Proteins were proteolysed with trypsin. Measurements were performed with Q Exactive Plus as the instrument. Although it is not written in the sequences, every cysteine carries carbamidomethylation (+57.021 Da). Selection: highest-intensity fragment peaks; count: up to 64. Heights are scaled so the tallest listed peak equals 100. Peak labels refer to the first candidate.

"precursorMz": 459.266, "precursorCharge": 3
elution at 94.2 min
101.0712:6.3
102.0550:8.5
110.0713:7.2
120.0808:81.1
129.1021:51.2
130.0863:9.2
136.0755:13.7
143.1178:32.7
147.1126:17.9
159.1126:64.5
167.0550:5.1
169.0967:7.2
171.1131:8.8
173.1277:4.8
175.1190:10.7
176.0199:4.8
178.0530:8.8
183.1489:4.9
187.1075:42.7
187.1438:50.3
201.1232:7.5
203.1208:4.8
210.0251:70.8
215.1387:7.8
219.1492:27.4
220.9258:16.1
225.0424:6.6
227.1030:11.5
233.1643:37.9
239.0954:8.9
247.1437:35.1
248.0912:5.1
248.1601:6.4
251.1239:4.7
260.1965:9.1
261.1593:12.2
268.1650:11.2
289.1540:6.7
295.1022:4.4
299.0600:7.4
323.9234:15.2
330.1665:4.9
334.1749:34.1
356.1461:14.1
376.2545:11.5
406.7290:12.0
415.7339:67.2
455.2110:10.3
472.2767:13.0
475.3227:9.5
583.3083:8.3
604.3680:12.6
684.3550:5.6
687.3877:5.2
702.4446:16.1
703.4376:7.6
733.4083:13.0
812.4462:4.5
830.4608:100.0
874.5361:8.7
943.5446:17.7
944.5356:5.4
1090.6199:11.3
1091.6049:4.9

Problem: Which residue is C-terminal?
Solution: K, lysine.

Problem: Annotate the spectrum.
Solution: E immonium = 102.06 | F immonium = 120.08 | y1-H2O = 129.10 | y1-NH3 = 130.09 | y1 = 147.11 | a2 = 159.11 | b2-H2O = 169.10 | b2 = 187.11 | VF-CO internal = 219.15 | PE internal = 227.10 | FL-CO internal = 233.16 | VF internal = 247.14 | y2 = 248.16 | FL internal = 261.16 | b3-H2O = 268.17 | SVF internal = 334.17 | PEE internal = 356.15 | y3 = 376.25 | y7-H2O^2 = 406.73 | y7^2 = 415.73 | PEEV internal = 455.21 | y8^2 = 472.28 | y4 = 475.32 | PEEVK internal = 583.31 | y5 = 604.37 | PEEVKT internal = 684.36 | y6 = 733.41 | y7-H2O = 812.45 | y7 = 830.46 | y8 = 943.54 | y9 = 1090.62

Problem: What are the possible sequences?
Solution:
  VSVFLPEEVKTK (0.99)

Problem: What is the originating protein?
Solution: Plasma membrane-associated cation-binding protein 1 (PCAP1, Q96262), residues 126 to 137; it is shared, with other genes numbering 3.